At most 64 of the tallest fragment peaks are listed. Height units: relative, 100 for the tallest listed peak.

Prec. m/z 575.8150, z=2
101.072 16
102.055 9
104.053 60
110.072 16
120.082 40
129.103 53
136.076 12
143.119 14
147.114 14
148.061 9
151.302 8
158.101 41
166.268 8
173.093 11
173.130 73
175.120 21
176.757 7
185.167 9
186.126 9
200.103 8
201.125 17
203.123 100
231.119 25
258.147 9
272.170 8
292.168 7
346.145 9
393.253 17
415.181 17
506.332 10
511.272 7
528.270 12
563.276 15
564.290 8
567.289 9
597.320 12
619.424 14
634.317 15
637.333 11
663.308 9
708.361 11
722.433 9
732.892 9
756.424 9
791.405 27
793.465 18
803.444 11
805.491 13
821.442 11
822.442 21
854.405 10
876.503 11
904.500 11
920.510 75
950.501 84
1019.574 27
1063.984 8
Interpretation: MVDADILFVK (confident)
Modified residues: none | Chemical formula: C53H87N11O15S | Share of listed intensity explained: 42% | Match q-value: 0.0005 | Source protein: MarR-type HTH domain protein (DEACI_0139, A0A8S0VVH8) | Location: 1-10 | Order not fixed by the main ion series: A4-D5, F8-V9
Peak annotations: 104.053 is immonium M, 120.082 is immonium F, 129.103 is y1-18, 147.114 is y1, 203.123 is a2, 231.119 is b2, 346.145 is b3, 393.253 is y3, 415.181 is internal DADI, 506.332 is y4, 567.289 is p-17^2, 619.424 is y5, 805.491 is y7, 920.510 is y8, 1019.574 is y9

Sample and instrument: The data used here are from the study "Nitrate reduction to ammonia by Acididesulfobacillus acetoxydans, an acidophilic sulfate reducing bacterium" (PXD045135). Organism of origin: Acididesulfobacillus acetoxydans. The sample: strain: DSM 29876; material: cells; medium: anoxic basal medium with glycerol and yeast extract; time: mid-exponential phase; treatment: nitrate as electron acceptor (20 mM nitrate). Peptides were produced with trypsin as the protease. The fragmentation method was HCD, and the measurements were made on Orbitrap Exploris 480.